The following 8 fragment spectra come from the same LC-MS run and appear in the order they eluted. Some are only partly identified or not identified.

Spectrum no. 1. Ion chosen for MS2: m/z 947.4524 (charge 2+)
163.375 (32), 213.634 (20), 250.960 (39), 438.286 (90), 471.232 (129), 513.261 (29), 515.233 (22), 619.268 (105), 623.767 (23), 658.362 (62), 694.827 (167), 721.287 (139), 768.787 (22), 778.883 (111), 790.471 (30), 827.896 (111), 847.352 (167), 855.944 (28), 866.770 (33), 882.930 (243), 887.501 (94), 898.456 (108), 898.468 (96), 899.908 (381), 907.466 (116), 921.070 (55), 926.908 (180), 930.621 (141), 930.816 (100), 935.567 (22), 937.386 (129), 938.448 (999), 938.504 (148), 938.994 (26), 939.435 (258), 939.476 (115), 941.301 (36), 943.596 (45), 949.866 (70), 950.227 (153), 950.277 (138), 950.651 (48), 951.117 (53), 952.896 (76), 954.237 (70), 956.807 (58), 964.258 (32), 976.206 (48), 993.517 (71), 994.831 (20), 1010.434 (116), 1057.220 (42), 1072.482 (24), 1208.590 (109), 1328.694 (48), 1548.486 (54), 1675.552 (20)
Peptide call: EGQRPTQPVY(ph)QIQNR (prob. 45%)
Fragment assignments: 471.232 is b4, 658.362 is y5, 882.930 is y14²⁺, 898.468 is prec-H3PO4²⁺, 938.448 is prec-H2O²⁺, 993.517 is b9

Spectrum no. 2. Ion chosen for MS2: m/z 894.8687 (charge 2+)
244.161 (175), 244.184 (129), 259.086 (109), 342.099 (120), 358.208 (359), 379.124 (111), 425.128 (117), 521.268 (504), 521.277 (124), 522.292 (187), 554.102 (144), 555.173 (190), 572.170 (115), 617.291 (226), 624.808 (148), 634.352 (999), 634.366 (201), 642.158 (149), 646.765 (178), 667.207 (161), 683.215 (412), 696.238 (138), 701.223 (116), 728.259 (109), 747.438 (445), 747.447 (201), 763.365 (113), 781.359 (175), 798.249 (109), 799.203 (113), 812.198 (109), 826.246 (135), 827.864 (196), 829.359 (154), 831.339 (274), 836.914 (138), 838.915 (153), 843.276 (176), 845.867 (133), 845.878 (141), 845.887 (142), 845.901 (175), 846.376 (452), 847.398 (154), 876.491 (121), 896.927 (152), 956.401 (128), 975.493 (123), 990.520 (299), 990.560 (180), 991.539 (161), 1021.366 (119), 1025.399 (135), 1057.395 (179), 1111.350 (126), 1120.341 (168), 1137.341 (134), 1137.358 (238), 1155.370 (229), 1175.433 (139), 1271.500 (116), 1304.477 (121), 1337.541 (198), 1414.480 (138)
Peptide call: no reliable match

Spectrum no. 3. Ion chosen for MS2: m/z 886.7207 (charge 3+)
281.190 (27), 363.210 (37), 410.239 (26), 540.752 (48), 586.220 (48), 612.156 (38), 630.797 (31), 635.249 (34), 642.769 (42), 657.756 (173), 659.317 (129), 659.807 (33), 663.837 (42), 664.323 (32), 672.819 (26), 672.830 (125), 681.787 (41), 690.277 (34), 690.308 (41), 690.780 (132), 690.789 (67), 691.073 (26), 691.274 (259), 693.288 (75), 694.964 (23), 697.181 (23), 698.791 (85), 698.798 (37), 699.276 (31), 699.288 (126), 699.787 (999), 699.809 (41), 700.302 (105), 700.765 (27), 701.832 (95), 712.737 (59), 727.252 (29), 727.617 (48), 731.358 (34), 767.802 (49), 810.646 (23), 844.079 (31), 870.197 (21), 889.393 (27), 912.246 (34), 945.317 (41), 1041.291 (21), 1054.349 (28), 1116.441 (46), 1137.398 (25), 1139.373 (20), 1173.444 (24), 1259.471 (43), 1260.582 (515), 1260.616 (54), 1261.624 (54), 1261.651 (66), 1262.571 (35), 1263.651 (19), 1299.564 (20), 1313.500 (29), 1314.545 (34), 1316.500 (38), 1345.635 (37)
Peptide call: none found

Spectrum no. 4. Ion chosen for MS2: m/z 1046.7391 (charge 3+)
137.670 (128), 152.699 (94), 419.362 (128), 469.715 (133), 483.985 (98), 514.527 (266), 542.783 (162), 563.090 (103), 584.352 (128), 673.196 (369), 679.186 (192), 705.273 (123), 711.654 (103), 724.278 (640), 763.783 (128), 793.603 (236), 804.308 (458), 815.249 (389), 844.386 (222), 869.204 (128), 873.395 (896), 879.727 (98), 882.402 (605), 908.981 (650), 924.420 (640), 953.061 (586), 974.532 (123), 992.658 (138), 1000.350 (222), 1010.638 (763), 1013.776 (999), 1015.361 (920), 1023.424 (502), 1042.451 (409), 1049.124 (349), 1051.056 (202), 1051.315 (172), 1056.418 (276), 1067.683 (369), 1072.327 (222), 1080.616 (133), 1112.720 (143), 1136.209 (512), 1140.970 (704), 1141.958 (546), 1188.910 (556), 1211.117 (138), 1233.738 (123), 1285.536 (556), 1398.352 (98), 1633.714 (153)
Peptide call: no confident match

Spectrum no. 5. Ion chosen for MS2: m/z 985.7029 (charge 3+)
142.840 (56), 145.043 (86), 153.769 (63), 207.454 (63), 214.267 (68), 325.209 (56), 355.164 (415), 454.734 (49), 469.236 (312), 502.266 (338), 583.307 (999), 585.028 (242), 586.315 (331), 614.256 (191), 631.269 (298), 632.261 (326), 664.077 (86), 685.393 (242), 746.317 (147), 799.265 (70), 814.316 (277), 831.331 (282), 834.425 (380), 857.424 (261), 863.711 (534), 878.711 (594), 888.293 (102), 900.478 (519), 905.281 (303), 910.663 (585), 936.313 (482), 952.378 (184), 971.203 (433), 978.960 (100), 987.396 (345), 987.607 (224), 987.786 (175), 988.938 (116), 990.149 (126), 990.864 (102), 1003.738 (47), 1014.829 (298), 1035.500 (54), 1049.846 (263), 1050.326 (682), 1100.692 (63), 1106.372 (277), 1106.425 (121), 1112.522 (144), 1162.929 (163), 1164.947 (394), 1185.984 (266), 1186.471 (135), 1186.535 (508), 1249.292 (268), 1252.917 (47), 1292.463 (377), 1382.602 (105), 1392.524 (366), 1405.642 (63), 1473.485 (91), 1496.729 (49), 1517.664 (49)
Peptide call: GDSIEEILADS(ph)EDEEDNEEEERS(ph)R (prob. 60%)
Fragment assignments: 355.164 is b4-H2O, 631.269 is b6, 857.424 is b8, 1049.846 is y16²⁺, 1106.372 is y17²⁺, 1112.522 is b11-H3PO4, 1162.929 is y18²⁺

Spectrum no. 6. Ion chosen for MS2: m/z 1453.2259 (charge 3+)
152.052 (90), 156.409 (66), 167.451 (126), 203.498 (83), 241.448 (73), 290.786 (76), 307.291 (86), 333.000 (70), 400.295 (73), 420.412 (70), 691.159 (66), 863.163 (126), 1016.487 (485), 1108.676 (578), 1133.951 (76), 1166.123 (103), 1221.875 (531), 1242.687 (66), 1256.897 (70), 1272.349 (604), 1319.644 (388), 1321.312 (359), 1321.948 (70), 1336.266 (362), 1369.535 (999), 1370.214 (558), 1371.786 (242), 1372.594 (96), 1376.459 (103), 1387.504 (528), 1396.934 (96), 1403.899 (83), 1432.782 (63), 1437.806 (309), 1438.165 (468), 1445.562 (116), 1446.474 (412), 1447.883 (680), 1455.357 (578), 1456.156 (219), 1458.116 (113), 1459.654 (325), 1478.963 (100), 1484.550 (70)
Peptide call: unknown

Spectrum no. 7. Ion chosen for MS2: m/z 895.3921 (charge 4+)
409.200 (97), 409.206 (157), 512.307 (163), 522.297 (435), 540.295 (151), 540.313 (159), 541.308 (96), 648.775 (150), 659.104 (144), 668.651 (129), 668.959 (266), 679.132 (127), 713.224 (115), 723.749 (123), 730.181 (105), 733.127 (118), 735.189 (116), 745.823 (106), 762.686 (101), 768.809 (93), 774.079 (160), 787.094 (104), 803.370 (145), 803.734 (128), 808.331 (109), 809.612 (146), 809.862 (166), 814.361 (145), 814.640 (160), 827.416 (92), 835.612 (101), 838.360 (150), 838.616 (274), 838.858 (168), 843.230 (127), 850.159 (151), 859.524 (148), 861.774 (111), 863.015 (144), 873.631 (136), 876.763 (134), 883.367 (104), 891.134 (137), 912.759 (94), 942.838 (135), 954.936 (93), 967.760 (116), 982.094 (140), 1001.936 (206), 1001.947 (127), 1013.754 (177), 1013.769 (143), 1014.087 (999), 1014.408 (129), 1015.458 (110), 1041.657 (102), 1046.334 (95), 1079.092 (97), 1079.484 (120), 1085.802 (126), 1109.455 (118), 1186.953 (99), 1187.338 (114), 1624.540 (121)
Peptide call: DLPTIPGVTS(ph)PSSDEPPMEASQSHLRNS(ph)PEDK (prob. 30%); else DLPTIPGVTSPS(ph)SDEPPMEASQSHLRNS(ph)PEDK (prob. 5%)
Fragment assignments, taking the likeliest candidate: 409.206 is b4-H2O, 512.307 is a5, 522.297 is b5-H2O, 540.295 is b5, 827.416 is y7-H3PO4, 838.360 is y30⁴⁺, 838.616 is y30⁴⁺+i, 891.134 is prec-NH3⁴⁺, 1001.936 is y17²⁺, 1013.754 is y27³⁺

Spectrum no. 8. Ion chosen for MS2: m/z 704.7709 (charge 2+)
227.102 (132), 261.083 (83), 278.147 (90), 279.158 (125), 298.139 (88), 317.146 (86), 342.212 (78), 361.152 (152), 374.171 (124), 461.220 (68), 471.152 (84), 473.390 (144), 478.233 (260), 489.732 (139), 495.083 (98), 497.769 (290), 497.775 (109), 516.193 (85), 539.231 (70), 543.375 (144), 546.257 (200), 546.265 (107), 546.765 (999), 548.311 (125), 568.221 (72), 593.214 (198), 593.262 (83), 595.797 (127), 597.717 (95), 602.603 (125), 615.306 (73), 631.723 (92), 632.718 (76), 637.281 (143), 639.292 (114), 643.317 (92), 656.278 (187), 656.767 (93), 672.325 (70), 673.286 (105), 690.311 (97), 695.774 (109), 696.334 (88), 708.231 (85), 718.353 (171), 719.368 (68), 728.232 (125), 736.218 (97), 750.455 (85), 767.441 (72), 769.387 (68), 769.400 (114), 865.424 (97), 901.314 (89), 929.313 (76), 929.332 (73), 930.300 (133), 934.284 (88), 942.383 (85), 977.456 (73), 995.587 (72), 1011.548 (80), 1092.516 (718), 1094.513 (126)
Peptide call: AVNEY(ph)DETMEK (prob. 45%)
Fragment assignments: 637.281 is y5, 695.774 is prec-H2O²⁺, 901.314 is b7

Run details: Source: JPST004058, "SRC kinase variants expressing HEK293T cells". Sample organism: Homo sapiens. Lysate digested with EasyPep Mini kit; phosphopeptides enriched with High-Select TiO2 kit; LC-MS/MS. Recorded for this sample: strain: HEK293T; material: cell lysate; extract: TiO2 phosphopeptide enrichment. The protease here was trypsin.